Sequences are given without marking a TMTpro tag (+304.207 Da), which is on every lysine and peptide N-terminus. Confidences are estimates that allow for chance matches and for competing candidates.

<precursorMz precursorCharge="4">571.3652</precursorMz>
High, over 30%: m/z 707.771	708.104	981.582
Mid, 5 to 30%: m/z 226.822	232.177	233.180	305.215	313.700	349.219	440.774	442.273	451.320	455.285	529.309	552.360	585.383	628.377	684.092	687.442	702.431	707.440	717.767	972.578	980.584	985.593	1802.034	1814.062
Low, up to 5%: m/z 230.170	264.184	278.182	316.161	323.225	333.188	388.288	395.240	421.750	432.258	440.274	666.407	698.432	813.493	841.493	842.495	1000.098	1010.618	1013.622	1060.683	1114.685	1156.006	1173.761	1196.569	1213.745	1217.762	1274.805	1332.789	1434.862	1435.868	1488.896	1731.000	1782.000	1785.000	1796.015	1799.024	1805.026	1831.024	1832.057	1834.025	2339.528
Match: GKDVTIKVPVGTR [0.99]
Modified residues: only the fixed ones | Mass error: +0.6 ppm | Share of listed intensity explained: 18% | Bonds covered: 9 of 12 | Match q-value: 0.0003 | Stretches of unproven order: G1-K2, G11-R13
Ions assigned: 333.188 y3, 432.258 y4, 529.309 y5, 628.377 y6, 1060.683 y7, 1173.761 y8, 1274.805 y9, 687.442 y10²⁺, 1488.896 y11, 455.285 b3²⁺, 552.360 b7³⁺, 585.383 b8³⁺, 316.161 y3-NH3, 305.215 intact tag

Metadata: Proteolytic enzyme: trypsin. Instrument used: Orbitrap Fusion Lumos.